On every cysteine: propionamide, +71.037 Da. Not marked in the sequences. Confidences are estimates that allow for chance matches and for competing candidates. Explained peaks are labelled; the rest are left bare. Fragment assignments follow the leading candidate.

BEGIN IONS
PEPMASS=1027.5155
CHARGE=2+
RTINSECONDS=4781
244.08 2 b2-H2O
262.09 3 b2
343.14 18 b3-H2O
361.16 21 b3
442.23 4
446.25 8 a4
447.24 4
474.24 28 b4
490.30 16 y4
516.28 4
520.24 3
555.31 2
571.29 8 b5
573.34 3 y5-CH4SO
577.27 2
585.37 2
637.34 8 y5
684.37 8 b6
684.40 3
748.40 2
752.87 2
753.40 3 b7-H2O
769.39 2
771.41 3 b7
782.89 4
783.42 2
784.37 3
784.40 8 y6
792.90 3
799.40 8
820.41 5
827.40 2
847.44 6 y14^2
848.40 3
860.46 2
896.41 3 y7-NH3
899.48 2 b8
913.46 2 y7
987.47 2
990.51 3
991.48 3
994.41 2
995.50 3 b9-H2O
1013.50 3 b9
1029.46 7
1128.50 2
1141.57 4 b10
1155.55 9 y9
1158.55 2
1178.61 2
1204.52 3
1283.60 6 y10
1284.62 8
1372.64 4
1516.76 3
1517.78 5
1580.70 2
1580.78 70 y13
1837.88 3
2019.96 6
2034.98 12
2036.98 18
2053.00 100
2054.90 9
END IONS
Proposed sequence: CSVLPLSQNQEFM(+15.99)PFVK, firm, 99%
Calculated monoisotopic mass: 2053.0013 Da | Error: +7.4 ppm | Cleavages seen: 12 of 16 | From protein: Glycine--tRNA ligase (GARS1, P41250) | Taxon: Homo sapiens | Observed mass: 2053.016 Da | Residues the ladder does not order: C1-S2, P14-K17

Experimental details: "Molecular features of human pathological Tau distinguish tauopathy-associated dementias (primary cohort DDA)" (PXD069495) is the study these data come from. Organism of origin: Homo sapiens. Digest: trypsin. The data come from timsTOF Pro.